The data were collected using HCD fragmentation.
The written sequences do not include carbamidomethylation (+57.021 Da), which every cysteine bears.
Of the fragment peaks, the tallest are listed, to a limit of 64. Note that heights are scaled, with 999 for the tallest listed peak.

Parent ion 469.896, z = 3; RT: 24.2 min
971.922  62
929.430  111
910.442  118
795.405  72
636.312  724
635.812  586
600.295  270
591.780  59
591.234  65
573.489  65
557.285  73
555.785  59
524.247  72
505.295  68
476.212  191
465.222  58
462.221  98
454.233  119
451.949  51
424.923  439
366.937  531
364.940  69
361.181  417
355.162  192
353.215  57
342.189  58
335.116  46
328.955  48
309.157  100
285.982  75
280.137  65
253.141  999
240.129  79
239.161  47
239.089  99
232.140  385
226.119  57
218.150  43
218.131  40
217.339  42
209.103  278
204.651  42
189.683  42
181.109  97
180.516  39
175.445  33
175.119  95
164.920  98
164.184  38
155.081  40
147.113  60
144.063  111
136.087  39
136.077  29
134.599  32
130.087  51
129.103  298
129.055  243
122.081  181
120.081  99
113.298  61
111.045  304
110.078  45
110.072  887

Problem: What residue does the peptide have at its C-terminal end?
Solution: The residue is arginine (R).

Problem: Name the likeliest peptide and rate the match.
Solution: HANRPLQDDEGR 99%

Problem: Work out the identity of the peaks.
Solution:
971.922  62 unassigned
929.430  111 y8
910.442  118 unassigned
795.405  72 unassigned
636.312  724 y11++ 13C
635.812  586 y11++
600.295  270 y10++
591.780  59 y10-NH3++
591.234  65 y5
573.489  65 unassigned
557.285  73 unassigned
555.785  59 unassigned
524.247  72 b9++
505.295  68 unassigned
476.212  191 y4
465.222  58 y8++
462.221  98 b4-NH3
454.233  119 unassigned
451.949  51 unassigned
424.923  439 unassigned
366.937  531 unassigned
364.940  69 unassigned
361.181  417 y3
355.162  192 unassigned
353.215  57 unassigned
342.189  58 internal ANR
335.116  46 unassigned
328.955  48 unassigned
309.157  100 unassigned
285.982  75 unassigned
280.137  65 b5-NH3++
253.141  999 unassigned
240.129  79 b4++
239.161  47 unassigned
239.089  99 unassigned
232.140  385 y2
226.119  57 unassigned
218.150  43 unassigned
218.131  40 unassigned
217.339  42 unassigned
209.103  278 b2
204.651  42 unassigned
189.683  42 unassigned
181.109  97 a2
180.516  39 unassigned
175.445  33 unassigned
175.119  95 y1
164.920  98 unassigned
164.184  38 unassigned
155.081  40 unassigned
147.113  60 unassigned
144.063  111 unassigned
136.087  39 unassigned
136.077  29 unassigned
134.599  32 unassigned
130.087  51 unassigned
129.103  298 unassigned
129.055  243 unassigned
122.081  181 unassigned
120.081  99 unassigned
113.298  61 unassigned
111.045  304 unassigned
110.078  45 unassigned
110.072  887 immonium H